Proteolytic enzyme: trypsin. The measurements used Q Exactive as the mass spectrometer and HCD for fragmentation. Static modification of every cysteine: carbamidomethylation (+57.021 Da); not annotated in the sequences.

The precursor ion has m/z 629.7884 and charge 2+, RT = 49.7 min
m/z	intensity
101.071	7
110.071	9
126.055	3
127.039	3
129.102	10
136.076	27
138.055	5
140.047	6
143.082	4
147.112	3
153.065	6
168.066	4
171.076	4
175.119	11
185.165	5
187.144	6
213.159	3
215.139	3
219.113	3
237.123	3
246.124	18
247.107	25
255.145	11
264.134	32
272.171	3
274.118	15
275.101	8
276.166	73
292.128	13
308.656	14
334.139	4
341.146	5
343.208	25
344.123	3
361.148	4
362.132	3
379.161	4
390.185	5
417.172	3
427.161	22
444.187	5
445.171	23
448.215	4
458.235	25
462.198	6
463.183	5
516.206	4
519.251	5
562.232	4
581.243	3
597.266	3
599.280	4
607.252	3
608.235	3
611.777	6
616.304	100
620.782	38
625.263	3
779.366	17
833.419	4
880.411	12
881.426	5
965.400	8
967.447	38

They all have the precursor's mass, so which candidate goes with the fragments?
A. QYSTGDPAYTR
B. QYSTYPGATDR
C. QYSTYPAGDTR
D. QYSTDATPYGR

Final answer: C, QYSTYPAGDTR.

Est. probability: 99%
Ion assignments: 101.07 [a1] | 136.08 [immonium Y] | 175.12 [y1] | 264.13 [a2] | 274.12 [b2-H2O] | 275.10 [b2-NH3] | 276.17 [y2] | 292.13 [b2] | 308.66 [y6(2+)] | 341.15 [internal PAGD] | 361.15 [b3-H2O] | 362.13 [b3-NH3] | 379.16 [b3] | 390.19 [y7(2+)] | 448.22 [y4] | 462.20 [b4-H2O] | 463.18 [b4-NH3] | 519.25 [y5] | 599.28 [y6-NH3] | 616.30 [y6] | 620.78 [parent-H2O(2+)] | 625.26 [b5-H2O] | 779.37 [y7] | 880.41 [y8] | 965.40 [b9-H2O] | 967.45 [y9]